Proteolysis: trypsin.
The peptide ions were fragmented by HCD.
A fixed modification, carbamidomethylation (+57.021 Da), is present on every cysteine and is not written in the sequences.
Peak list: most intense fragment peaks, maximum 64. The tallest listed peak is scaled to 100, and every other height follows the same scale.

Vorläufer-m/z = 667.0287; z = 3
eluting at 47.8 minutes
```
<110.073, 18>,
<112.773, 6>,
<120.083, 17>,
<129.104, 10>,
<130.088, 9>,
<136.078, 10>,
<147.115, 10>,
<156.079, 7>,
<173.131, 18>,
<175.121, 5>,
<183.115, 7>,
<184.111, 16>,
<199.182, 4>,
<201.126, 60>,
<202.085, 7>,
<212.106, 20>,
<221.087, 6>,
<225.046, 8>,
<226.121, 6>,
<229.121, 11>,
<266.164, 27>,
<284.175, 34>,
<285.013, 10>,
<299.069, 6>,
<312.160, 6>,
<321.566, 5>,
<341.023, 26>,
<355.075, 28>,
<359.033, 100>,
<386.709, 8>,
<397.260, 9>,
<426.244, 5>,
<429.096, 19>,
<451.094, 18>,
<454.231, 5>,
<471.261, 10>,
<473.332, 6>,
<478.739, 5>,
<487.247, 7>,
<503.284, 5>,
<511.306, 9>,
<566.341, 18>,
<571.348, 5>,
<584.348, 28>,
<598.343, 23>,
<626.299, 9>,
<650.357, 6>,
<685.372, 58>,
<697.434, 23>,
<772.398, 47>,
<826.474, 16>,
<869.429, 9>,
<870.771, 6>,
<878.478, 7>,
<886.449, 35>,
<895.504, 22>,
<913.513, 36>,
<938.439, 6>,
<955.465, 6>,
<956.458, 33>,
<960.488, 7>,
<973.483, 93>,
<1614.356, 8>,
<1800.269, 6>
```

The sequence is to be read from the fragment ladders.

Charge 3+ and m/z 667.0287 put the neutral mass of the precursor at 1998.064 Da.

The y series is read from the C-terminus and starts from water plus a proton (19.018):
y1 147.115: +128.097 = K
y2 284.175: +137.060 = H
y3 397.260: +113.085 = L/I
y4 511.306: +114.046 = N
y5 598.343: +87.037 = S
y6 685.372: +87.029 = S
y7 772.398: +87.026 = S
y8 886.449: +114.051 = N
y9 973.483: +87.034 = S
Between the last y ion and the whole peptide (MH+): 1025.59 = an unread stretch

For the b series, read from the N-terminus and start from a proton (1.007):
b? 471.261: +470.254 = an unread stretch
b? 584.348: +113.087 = L/I
b? 697.434: +113.086 = L/I
b? 826.474: +129.040 = E
b? 913.513: +87.039 = S

Joining the ladders at b 913.513 and y 973.483: 113.08 = L/I

From these steps alone: [470.254 Da]LLESLSNSSSNLHK. L stands for leucine or isoleucine, which have the same mass.

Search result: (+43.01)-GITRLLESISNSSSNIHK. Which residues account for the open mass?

The gap of 470.254 is (+43.01)-GITR, calculated 470.260.
Calculated mass 1998.049 Da; observed 1998.064 Da.

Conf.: very high
Peak identities: {"y9": 973.483, "int(SI)": 201.126, "y6": 685.372, "y7": 772.398, "b8": 913.513, "y8": 886.449, "y2": 284.175, "y9-NH3": 956.458, "b5": 584.348, "y2-H2O": 266.164, "b6": 697.434, "y5": 598.343, "b8-H2O": 895.504, "b5-H2O": 566.341, "int(SI-CO)": 173.131, "imm. H": 110.073, "b7": 826.474, "y1-H2O": 129.104, "b4": 471.261, "y1": 147.115, "y1-NH3": 130.088, "y4": 511.306, "y8-NH3": 869.429, "y3": 397.260, "y7^2": 386.709, "int(SN)": 202.085, "int(SI-H2O)": 183.115, "y9^2": 487.247, "y9-H2O": 955.465, "y9-NH3^2": 478.739}